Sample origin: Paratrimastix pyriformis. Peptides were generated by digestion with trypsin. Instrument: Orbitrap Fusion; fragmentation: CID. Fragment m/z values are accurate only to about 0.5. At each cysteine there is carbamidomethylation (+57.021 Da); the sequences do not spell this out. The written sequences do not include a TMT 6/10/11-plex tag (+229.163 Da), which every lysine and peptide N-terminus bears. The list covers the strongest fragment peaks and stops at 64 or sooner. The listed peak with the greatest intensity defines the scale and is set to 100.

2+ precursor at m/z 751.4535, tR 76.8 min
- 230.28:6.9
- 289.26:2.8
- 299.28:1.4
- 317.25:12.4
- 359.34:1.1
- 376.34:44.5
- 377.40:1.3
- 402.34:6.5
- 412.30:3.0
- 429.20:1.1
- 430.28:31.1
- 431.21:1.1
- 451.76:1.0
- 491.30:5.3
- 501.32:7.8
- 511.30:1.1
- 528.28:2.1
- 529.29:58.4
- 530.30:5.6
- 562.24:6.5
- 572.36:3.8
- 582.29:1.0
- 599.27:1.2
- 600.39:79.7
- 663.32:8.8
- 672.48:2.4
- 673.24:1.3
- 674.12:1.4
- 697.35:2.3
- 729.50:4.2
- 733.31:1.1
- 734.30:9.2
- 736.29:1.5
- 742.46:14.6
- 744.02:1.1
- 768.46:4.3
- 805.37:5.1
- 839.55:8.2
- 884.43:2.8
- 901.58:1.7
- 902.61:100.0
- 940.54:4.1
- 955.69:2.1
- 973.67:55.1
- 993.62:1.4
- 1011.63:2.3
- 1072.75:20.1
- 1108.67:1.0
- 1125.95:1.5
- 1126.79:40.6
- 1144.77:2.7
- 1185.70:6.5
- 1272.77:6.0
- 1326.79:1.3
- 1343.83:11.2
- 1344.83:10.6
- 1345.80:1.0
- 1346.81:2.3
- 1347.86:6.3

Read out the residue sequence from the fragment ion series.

The 2+ precursor ion, m/z 751.4535, has neutral mass 1500.892 Da.

y series, C-terminal residue first, counted from water plus a proton (19.018):
y1 376.34: +357.32 = K(+229.16)
y2 491.30: +114.96 = D
y3 562.24: +70.94 = A
y4 663.32: +101.08 = T
y5 734.30: +70.98 = A
y6 805.37: +71.07 = A
y7 902.61: +97.24 = P
y8 973.67: +71.06 = A
y9 1072.75: +99.08 = V
y10 1185.70: +112.95 = L/I
Step from the last y ion to MH+: 316.20 = S with the terminal +229.16

The b ladder begins at 1.007 (a proton) and is read from the N-terminus:
b1 317.25: +316.24 = S with the terminal +229.16
b2 430.28: +113.03 = L/I
b3 529.29: +99.01 = V
b4 600.39: +71.10 = A
b5 697.35: +96.96 = P
b6 768.46: +71.11 = A
b7 839.55: +71.09 = A
b8 940.54: +100.99 = T
b9 1011.63: +71.09 = A
b10 1126.79: +115.16 = D
Delta (MH+ - H2O - last b): 357.10 = K(+229.16)

For the matched peptide, SLVAPAATADK, the calculated mass is 1500.892 Da. The steps do not tell L from I, so the letters chosen there are not shown by the ladders.

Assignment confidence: 0.99
Fragment matches: a(1) = 289.26, b(1) = 317.25, y(1) = 376.34, y(1) isotope = 377.40, a(2) = 402.34, b(2)-H2O = 412.30, b(2) = 430.28, b(2) isotope = 431.21, y(2) = 491.30, a(3) = 501.32, b(3) = 529.29, b(3) isotope = 530.30, y(3) = 562.24, a(4) = 572.36, b(4) = 600.39, y(4) = 663.32, b(5) = 697.35, y(5) = 734.30, p-H2O++ = 742.46, b(6) = 768.46, y(6) = 805.37, b(7) = 839.55, y(7)-H2O = 884.43, y(7) = 902.61, b(8) = 940.54, y(8)-H2O = 955.69, y(8) = 973.67, b(9) = 1011.63, y(9) = 1072.75, b(10) = 1126.79, y(10) = 1185.70